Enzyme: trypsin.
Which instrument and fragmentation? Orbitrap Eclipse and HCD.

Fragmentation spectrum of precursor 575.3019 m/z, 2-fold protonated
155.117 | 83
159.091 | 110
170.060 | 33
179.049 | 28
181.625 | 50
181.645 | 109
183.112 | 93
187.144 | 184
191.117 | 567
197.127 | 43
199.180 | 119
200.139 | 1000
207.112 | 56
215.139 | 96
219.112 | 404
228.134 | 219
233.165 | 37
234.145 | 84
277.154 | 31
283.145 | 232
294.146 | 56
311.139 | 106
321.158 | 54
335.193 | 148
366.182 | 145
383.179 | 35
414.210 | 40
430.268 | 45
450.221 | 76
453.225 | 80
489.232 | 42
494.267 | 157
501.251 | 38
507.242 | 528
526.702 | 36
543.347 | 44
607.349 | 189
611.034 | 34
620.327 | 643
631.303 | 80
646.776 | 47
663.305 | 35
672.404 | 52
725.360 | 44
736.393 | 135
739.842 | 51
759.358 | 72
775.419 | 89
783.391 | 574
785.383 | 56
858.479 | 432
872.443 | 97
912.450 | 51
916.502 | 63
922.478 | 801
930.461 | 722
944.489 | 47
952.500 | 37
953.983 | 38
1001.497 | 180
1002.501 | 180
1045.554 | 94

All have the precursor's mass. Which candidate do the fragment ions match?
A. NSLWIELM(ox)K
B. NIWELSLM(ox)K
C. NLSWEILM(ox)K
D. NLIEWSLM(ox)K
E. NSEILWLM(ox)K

Which one? B, NIWELSLM(ox)K.

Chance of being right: 0.99
Labelled peaks: 294.146 = y2 +M(ox)K; 494.267 = y4 +SL; 607.349 = y5 +L; 736.393 = y6 +E; 922.478 = y7 +W; 228.134 = b2 +NI; 414.210 = b3 +W; 430.268 = y4-CH4SO; 543.347 = y5-CH4SO; 453.225 = y7-NH3++; 725.360 = b6-H2O; 200.139 = a2; 159.091 = W immonium
Looks chimeric with: FAFYLGDTSK (2+, m/z 574.78): 219.112 = b2; 234.145 = y2; 335.193 = y3; 366.182 = b3; 450.221 = y4; 507.242 = y5; 620.327 = y6; 783.391 = y7; 930.461 = y8; 1001.497 = y9